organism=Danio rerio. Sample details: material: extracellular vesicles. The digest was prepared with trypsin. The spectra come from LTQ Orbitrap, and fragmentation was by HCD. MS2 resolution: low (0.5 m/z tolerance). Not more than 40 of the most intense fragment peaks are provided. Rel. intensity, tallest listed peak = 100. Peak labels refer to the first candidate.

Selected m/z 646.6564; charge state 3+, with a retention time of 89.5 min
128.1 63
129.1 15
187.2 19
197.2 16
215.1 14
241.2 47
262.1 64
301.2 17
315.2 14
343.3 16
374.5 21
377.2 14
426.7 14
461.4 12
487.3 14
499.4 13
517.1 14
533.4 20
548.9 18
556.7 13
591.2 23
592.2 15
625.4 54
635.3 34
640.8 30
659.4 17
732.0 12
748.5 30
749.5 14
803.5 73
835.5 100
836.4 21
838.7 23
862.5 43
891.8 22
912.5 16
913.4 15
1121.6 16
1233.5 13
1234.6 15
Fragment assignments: 128.1 (a1), 241.2 (a2), 262.1 (y2), 301.2 (y5 2+), 377.2 (y3), 517.1 (b8 2+), 659.4 (b5), 748.5 (y6), 749.5 (y6 isotope), 835.5 (y14 2+), 891.8 (y15 2+)
Call: [Acetyl]-LISFRPIYSAM[Oxidation]HSDSR
Confidence: probable, 85%
Competing matches: none found
PTMs: acetylation on the N-terminus and oxidation on M11 | Chemical formula: C85H132N24O26S | Matched intensity: 39% | Cleavages seen: 8 of 15 | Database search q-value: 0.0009 | Species: Danio rerio | Observed mass: 1936.947 Da | Order not fixed by the main ion series: S3-R5, P6-Y8, S9-A10, H12-S13, S15-R16